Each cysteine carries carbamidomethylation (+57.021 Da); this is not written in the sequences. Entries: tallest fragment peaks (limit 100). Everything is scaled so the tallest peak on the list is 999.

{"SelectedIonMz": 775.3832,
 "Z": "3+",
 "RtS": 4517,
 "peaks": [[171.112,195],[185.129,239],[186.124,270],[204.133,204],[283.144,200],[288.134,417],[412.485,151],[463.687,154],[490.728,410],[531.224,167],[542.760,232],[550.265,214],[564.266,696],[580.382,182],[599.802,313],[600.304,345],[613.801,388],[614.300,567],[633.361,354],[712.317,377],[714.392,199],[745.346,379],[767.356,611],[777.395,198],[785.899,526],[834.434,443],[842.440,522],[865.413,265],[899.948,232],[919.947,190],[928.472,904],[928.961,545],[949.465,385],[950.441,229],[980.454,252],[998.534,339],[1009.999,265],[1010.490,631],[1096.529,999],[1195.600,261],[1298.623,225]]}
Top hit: ASFYGDLGTNGKDGVQFYTRK (high)
Mods: none
Calculated mass: 2323.1233 Da
Bond coverage: 7 of 20
Taxon: Bacillus atrophaeus
Order taken from the database: A1-F3, D6-L7, G8-D13, G14-V15, F17-K21
Peak assignments: b3-H2O (288.13) | y5 (714.39) | y14-NH3 2+ (777.40) | y14 2+ (785.90) | y6 (842.44) | y16 2+ (899.95) | y17-NH3 2+ (919.95) | y17 2+ (928.47) | y8 (998.53) | y18 2+ (1010.00) | y9-NH3 (1096.53)

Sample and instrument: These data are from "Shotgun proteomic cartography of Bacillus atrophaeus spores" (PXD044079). The sample was prepared from Bacillus atrophaeus ATCC 9372. Sample details: strain: ATCC 9372; material: spores; extract: SDS-PAGE single band, trypsin digest. The sample was digested using trypsin. Source instrument: Q Exactive HF.